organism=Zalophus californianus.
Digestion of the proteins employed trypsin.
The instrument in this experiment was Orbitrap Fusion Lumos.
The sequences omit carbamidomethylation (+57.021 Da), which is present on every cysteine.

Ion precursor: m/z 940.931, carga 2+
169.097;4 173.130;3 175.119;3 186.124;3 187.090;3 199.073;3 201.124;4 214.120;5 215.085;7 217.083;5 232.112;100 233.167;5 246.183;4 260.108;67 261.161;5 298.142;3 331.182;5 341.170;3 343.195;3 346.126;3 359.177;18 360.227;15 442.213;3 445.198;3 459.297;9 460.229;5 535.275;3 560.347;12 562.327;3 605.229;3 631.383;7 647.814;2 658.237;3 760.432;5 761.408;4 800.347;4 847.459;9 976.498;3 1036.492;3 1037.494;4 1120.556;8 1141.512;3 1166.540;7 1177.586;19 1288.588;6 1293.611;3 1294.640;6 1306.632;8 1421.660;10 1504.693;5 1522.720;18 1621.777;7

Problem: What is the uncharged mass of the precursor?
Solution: A neutral mass of 1879.847 Da follows from (m/z − 1.00728) × 2.

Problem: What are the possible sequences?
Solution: CVVTDEGGSESEATVNVK
Chance of being right: 99%

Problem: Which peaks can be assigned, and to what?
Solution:
173.130	internal VT-28
186.124	internal VN-28
199.073	internal TD-18
201.124	internal VT
214.120	internal VN
217.083	internal TD
232.112	a2
246.183	y2
260.108	b2
331.182	a3
341.170	b3-18
343.195	y3-17
346.126	internal TDE
359.177	b3
360.227	y3
442.213	b4-18
445.198	internal VTDE
459.297	y4
460.229	b4
560.347	y5
631.383	y6
760.432	y7
800.347	b8-18
847.459	y8
976.498	y9
1120.556	y11
1177.586	y12
1288.588	y13-18
1306.632	y13
1421.660	y14
1504.693	y15-18
1522.720	y15
1621.777	y16

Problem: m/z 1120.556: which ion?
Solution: m/z 1120.556 is labelled y11, which refers to the last 11 residues (GSESEATVNVK), charge 1+.